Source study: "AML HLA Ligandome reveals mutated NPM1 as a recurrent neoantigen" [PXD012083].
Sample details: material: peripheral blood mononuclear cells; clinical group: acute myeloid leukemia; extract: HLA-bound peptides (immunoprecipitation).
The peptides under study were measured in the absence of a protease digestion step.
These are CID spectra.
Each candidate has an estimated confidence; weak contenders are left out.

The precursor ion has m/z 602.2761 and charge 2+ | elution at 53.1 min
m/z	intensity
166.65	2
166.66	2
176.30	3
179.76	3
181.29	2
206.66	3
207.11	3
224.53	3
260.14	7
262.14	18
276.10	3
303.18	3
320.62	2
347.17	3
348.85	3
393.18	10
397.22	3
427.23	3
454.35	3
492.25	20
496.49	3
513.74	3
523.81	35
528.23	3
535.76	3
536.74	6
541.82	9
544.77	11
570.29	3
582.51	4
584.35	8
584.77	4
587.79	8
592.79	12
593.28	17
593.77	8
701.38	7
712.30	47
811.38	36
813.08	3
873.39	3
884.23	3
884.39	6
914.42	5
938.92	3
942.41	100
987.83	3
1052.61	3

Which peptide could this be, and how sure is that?
YRNYDVMKD, probability 99%

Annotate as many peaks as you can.
y2 262.14
y3 393.18
y4 492.25
y7 884.39
b5 712.30
b6 811.38
b7 942.41
b8^2+ 535.76
a7 914.42
precursor-18^2+ 593.28
precursor-17^2+ 593.77
internal MK 260.14

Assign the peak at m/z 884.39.
The signal at m/z 884.39 is annotated y7: the last 7 residues (NYDVMKD), charge 1+.